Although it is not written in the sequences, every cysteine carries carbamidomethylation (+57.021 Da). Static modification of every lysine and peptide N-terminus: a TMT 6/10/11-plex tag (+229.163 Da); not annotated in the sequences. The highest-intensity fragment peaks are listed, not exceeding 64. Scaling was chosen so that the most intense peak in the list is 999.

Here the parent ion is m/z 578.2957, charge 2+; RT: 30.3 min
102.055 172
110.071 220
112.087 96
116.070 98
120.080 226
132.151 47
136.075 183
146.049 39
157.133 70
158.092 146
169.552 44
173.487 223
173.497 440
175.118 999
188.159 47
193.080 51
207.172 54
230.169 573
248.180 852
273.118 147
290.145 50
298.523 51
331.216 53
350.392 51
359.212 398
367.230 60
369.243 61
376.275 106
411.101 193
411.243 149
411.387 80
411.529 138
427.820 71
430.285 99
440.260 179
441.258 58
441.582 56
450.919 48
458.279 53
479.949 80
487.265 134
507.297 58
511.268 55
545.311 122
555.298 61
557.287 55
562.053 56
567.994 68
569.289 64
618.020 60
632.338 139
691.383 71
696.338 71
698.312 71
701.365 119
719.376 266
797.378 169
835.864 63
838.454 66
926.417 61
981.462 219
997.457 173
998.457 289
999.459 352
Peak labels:
175.118  y1
290.145  y2
698.312  y6
797.378  y7
359.212  b1
458.279  b2
545.311  b3
632.338  b4
719.376  b5
981.462  b7
158.092  y1-NH3
273.118  y2-NH3
701.365  b5-H2O
331.216  a1
430.285  a2
691.383  a5
569.289  precursor-H2O 2+
102.055  immonium E
112.087  immonium R-NH3
120.080  immonium F
230.169  intact tag
Peptide call: EVSSSFDR (almost certain)
Modified residues: only the fixed ones
Formula: C46[13C]4H79N12[15N]O18
Monoisotopic mass: 1154.5771 Da
Precursor mass error: -0.2 ppm
Intensity explained: 44%
Cleavages seen: 7 of 7
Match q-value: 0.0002
Stretches of unproven order: none

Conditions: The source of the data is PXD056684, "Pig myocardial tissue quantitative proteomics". Sample species: Sus scrofa domesticus. Myocardial proteins were digested with trypsin on 30K filters and labelled with TMT10plex. Peptides were separated on a 50 cm C18 nano-column with a 300 min gradient and analysed on an Orbitrap Fusion by DDA with HCD fragmentation. The sample: strain: Large White; material: myocardial tissue. Proteins were subjected to digestion with trypsin. Run on Orbitrap Fusion, fragmented with HCD.